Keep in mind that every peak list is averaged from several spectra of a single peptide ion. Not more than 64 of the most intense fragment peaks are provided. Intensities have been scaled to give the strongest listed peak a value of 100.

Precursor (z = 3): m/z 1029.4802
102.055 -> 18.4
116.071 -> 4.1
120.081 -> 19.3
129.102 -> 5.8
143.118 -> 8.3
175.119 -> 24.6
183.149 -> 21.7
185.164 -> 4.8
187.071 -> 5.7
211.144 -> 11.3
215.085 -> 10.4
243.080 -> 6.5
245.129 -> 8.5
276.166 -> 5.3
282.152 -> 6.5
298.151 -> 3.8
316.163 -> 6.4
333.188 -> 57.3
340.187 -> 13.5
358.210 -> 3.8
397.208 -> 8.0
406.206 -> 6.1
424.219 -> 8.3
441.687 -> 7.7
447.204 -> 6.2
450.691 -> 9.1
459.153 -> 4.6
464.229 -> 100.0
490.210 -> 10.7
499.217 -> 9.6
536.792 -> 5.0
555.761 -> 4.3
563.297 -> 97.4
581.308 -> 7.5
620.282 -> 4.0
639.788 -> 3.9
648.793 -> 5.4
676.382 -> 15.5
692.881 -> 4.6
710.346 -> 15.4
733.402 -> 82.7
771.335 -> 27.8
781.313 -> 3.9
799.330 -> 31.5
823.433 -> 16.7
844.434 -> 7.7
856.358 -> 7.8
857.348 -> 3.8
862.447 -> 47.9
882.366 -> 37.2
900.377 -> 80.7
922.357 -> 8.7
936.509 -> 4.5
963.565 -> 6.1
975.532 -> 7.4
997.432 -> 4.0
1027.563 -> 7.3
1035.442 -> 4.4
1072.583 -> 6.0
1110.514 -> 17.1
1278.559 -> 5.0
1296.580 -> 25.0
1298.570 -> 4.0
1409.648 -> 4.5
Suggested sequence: GSSLC(cam)AVQNGTSIDTSMGM(ox)TPLEGLVMGTR - 60% / GSSLC(cam)AVQNGTSIDTSM(ox)GMTPLEGLVMGTR - 30%
The doubt is over which residue is modified.
Matched peaks for the first candidate: {"y4": 464.229, "y5": 563.297, "y7": 733.402, "y3": 333.188, "y8": 862.447, "y1": 175.119, "int. PL-CO": 183.149, "imm(E)": 102.055, "y6": 676.382, "int. PLE": 340.187, "int. PL": 211.144, "int. PLEG": 397.208, "y8-H2O": 844.434, "y9": 975.532, "y5^2": 282.152, "y3-NH3": 316.163, "y4-NH3": 447.204, "y10": 1072.583, "int. EG": 187.071, "y2": 276.166, "y10^2": 536.792}

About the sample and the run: In terms of species, the sample is from Escherichia coli. Peptide fragmentation: HCD.